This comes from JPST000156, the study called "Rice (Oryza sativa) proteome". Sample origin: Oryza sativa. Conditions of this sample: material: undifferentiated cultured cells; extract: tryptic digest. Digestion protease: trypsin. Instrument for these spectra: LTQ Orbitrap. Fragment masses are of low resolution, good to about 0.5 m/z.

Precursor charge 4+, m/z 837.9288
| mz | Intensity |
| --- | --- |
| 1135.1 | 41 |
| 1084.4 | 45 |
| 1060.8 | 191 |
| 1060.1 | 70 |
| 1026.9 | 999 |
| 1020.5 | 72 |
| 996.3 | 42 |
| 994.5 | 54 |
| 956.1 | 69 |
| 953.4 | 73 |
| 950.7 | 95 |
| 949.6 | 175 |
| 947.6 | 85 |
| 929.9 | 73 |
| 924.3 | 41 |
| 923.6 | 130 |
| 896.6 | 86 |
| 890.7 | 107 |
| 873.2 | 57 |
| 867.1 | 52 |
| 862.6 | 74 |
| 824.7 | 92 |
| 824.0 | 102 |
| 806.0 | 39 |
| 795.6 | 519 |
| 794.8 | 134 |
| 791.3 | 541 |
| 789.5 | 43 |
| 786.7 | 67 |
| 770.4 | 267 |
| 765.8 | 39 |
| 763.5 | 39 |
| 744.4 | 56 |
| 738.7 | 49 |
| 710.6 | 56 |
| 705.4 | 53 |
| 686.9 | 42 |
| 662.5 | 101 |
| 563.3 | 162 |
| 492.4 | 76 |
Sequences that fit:
  VATPDQAQEVHDGLRKWLAANVSAEVAESTR	99%
Modified residues: none
Formula: C143H230N44O49
Monoisotopic mass: 3347.6858 Da
Matched intensity: 48%
Cleavages seen: 7 of 30
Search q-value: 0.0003
Observed mass: 3347.686 Da
Order taken from the database: V1-T3, P4-V22, E28-R31
Peak labels: 492.4 y4+, 563.3 y5+, 662.5 y6+, 791.3 y7+, 862.6 y8+, 896.6 b25+++, 923.6 b9-NH3+ or b26-H2O+++, 949.6 y9+, 950.7 y9+ isotope, 1026.9 y28+++